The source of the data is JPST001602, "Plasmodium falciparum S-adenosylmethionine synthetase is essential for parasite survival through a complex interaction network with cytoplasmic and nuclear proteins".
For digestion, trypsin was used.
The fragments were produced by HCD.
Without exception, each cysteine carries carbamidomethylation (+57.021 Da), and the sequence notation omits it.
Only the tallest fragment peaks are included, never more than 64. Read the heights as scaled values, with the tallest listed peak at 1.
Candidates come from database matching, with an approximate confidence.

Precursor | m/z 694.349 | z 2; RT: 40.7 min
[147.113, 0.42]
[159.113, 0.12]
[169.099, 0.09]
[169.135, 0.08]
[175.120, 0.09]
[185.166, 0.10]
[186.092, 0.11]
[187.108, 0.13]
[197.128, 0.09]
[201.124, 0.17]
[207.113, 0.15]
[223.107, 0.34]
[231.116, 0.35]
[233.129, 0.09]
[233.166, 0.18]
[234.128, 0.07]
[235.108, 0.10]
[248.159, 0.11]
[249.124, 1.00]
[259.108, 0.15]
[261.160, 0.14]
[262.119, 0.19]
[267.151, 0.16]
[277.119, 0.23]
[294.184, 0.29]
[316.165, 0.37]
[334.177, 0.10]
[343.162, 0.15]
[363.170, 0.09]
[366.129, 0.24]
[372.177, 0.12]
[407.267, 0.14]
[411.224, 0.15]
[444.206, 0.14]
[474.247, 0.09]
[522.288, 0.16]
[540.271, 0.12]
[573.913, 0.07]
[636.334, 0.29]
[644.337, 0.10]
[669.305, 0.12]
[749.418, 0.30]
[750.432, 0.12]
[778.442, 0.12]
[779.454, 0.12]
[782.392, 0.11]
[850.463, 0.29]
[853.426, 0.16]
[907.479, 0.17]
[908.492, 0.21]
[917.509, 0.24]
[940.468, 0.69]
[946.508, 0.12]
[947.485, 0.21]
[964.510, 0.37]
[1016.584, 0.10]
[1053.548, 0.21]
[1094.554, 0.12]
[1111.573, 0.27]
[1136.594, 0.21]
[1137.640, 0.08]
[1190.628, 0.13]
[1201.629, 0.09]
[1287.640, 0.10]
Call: EFFNTLNDIFK, probability 0.99
Modifications: none
Elemental formula: C66H94N14O19
Theoretical neutral mass: 1386.6820 Da
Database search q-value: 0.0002
Precursor neutral mass: 1386.683 Da
Peak identities: y1 = 147.113, a2 = 249.124, b2-H2O = 259.108, b2 = 277.119, y2 = 294.184, int(LND) = 343.162, y3 = 407.267, int(TLND) = 444.206, y8-NH3^2 = 474.247, y4 = 522.288, y5 = 636.334, y6 = 749.418, y7 = 850.463, y8-H2O = 946.508, y8-NH3 = 947.485, y8 = 964.510, y9-NH3 = 1094.554, y9 = 1111.573